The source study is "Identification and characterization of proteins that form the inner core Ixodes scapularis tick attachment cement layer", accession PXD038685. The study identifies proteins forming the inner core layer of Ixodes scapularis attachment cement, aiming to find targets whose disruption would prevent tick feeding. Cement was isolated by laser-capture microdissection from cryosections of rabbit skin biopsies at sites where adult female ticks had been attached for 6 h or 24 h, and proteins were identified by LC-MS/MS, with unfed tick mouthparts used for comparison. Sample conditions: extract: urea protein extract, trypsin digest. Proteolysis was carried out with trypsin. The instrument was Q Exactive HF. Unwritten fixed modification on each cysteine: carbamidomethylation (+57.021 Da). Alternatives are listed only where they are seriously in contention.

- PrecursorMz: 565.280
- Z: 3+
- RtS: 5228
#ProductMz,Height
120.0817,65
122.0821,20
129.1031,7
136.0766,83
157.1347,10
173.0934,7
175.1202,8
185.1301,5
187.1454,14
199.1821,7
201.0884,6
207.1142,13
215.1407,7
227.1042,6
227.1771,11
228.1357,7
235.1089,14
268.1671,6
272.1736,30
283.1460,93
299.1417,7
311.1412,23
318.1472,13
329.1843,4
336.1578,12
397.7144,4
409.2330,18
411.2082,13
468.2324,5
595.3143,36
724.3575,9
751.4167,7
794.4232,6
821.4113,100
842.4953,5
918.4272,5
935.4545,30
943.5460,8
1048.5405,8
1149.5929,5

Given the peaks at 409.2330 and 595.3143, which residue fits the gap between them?
The gap is 186.0813, which matches tryptophan (W), residue mass 186.0793.

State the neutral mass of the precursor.
1692.818 Da, i.e. (m/z − 1.00728) × 3.

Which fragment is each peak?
[(120.0817, "F immonium"), (136.0766, "Y immonium"), (173.0934, "internal AT"), (175.1202, "y1"), (187.1454, "internal TL-CO"), (207.1142, "internal YA-CO"), (215.1407, "internal TL"), (227.1042, "internal PE"), (228.1357, "internal LN"), (235.1089, "internal YA"), (272.1736, "y2"), (283.1460, "a2"), (311.1412, "b2"), (318.1472, "internal YAT-H2O"), (329.1843, "internal TLN"), (336.1578, "internal YAT"), (409.2330, "y3"), (411.2082, "y6++"), (468.2324, "y7++"), (595.3143, "y4"), (724.3575, "y5"), (821.4113, "y6"), (918.4272, "y7-NH3"), (935.4545, "y7"), (1048.5405, "y8"), (1149.5929, "y9")]

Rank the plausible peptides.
{"FYYATLNPEWHPR": "firm"}

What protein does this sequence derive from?
Putative vitellogenin-2 (A0A4D5RG15, Ixodes scapularis), residues 1019 to 1031 (other genes whose proteins hold it: 1).